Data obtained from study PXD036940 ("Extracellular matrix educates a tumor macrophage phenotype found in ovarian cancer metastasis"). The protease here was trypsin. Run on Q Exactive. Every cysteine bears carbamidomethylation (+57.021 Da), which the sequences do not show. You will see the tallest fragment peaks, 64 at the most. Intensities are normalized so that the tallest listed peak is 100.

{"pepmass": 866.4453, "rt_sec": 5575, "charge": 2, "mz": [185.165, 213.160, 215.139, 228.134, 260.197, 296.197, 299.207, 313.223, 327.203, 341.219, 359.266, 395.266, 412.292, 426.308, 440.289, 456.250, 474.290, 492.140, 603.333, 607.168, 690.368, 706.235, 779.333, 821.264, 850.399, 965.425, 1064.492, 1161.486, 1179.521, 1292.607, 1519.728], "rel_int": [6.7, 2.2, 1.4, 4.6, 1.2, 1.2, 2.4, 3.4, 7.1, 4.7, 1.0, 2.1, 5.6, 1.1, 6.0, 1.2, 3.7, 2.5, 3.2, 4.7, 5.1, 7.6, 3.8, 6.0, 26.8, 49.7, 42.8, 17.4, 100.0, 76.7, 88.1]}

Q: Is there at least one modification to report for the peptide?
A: Modifications to report: none.

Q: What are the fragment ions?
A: 185.165 a2 | 213.160 b2 | 228.134 internal IGG | 260.197 y2 | 299.207 a4 | 327.203 b4 | 341.219 internal IGGL | 359.266 y3 | 412.292 a5 | 440.289 b5 | 474.290 y4 | 492.140 internal DCSE | 603.333 y5 | 690.368 y6 | 850.399 y7 | 965.425 y8 | 1064.492 y9 | 1179.521 y10 | 1292.607 y11 | 1519.728 y14

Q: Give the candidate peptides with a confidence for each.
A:
1. VIGGLLDVDCSEDVIK [99%]

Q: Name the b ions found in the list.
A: b2, b4 and b5.